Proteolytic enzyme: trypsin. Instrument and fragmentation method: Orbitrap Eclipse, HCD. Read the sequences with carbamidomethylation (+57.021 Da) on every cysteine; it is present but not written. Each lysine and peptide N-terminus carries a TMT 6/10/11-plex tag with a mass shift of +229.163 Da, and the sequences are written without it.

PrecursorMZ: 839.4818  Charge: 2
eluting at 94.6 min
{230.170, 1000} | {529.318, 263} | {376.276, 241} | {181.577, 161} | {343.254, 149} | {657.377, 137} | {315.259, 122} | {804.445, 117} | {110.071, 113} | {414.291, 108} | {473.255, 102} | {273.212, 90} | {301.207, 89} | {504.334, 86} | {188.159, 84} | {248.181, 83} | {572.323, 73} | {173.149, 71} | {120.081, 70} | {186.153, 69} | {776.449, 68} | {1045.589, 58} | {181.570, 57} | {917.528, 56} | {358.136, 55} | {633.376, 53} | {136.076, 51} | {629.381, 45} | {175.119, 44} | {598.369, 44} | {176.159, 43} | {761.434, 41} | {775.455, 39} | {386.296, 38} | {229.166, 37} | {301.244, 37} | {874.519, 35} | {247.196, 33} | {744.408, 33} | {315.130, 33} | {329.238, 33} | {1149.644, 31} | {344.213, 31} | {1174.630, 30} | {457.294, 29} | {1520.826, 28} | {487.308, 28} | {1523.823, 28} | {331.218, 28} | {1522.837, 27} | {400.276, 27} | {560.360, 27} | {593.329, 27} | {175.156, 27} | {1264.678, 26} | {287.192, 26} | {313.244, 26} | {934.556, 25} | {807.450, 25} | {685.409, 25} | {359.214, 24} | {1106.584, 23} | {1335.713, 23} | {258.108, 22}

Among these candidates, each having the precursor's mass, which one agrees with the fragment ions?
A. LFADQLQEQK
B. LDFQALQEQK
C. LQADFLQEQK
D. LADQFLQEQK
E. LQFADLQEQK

Answer: D

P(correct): 0.99
Peak labels:
120.081 immonium F
230.170 cleaved tag
315.130 internal ADQ
315.259 a1+
343.254 b1+
376.276 y1+
386.296 a2+
414.291 b2+
487.308 y2-NH3+
504.334 y2+
529.318 b3+
629.381 a4+
633.376 y3+
657.377 b4+
744.408 y4-NH3+
761.434 y4+
776.449 a5+
804.445 b5+
874.519 y5+
917.528 b6+
1045.589 b7+
1149.644 y7+
1174.630 b8+
1264.678 y8+
1335.713 y9+